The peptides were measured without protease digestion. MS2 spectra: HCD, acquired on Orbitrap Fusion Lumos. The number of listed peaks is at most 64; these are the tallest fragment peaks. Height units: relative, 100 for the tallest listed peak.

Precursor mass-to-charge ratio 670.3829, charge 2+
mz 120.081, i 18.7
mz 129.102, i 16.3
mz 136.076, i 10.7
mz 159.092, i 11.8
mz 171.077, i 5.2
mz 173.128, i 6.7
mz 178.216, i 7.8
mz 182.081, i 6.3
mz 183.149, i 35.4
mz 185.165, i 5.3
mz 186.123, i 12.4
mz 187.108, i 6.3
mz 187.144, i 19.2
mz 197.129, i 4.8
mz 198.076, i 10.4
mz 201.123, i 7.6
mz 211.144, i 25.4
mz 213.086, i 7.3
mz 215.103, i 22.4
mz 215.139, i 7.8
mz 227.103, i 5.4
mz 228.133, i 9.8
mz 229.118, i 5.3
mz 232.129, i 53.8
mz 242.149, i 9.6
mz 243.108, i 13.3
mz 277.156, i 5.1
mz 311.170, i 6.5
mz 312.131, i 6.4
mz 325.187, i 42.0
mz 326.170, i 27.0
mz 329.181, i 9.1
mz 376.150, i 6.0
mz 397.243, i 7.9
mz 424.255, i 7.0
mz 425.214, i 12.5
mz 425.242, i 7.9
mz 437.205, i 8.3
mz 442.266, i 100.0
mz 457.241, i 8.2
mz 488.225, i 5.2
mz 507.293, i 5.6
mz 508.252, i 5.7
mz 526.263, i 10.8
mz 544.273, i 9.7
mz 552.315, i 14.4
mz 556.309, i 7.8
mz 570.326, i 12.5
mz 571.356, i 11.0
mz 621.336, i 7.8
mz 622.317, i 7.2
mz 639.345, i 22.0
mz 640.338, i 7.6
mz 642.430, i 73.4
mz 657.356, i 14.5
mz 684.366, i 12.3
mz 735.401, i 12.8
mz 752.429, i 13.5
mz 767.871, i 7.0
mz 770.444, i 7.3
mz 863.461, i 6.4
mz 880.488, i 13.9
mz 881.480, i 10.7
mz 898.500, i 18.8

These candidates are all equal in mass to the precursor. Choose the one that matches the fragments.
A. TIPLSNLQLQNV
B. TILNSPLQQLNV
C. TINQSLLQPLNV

Answer: C
Counting the matched b and y ions gives 2 for A, 4 for B and 10 for C.

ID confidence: 99%
Explained peaks:
442.266,y4
232.129,y2
325.187,PLN internal
183.149,PL-CO internal
211.144,PL internal
215.103,y2-NH3
639.345,b6-H2O
187.144,a2
898.500,b8
657.356,b6
880.488,b8-H2O
752.429,b7-H2O
243.108,NQ internal
570.326,y5
526.263,b5-H2O
881.480,b8-NH3
228.133,IN internal
544.273,b5
242.149,LQ internal
329.181,b3
457.241,b4
425.242,y4-NH3
215.139,b2
201.123,SL internal
770.444,b7
424.255,y4-H2O
173.128,SL-CO internal
311.170,b3-H2O
197.129,b2-H2O